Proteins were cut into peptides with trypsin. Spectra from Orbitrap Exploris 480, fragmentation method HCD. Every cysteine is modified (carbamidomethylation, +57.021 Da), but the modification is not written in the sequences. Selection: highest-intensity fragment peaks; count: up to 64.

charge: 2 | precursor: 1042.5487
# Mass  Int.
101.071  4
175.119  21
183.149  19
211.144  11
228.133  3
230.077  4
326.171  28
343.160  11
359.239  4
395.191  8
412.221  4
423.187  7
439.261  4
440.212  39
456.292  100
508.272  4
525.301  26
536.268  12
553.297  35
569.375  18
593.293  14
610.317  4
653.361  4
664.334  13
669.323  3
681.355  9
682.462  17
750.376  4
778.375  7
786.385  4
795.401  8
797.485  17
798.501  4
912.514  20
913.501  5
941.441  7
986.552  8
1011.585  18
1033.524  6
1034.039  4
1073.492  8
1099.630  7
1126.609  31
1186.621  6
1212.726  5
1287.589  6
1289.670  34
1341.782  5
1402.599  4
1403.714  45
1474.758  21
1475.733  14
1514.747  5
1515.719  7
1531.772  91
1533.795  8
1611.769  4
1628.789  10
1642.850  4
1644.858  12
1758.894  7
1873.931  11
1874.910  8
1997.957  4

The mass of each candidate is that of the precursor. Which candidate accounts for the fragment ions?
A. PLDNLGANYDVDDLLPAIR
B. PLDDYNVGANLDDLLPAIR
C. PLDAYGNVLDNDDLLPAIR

Option A: PLDNLGANYDVDDLLPAIR.

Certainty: probable, 90%
Peak identities:
- 175.12: y1
- 359.24: y3
- 456.29: y4
- 569.38: y5
- 682.46: y6
- 797.49: y7
- 912.51: y8
- 1011.59: y9
- 1126.61: y10
- 1289.67: y11
- 1403.71: y12
- 1474.76: y13
- 1531.77: y14
- 1644.86: y15
- 1758.89: y16
- 1873.93: y17
- 211.14: b2
- 326.17: b3
- 440.21: b4
- 553.30: b5
- 610.32: b6
- 681.36: b7
- 795.40: b8
- 1073.49: b10
- 1287.59: b12
- 1402.60: b13
- 1628.79: b15
- 439.26: y4-NH3
- 1514.75: y14-NH3
- 423.19: b4-NH3
- 536.27: b5-NH3
- 593.29: b6-NH3
- 664.33: b7-NH3
- 778.38: b8-NH3
- 941.44: b9-NH3
- 1611.77: b15-NH3
- 183.15: a2
- 412.22: a4
- 525.30: a5
- 653.36: a7
- 1033.52: precursor-H2O++
- 228.13: internal NL
- 230.08: internal DN
- 343.16: internal LDN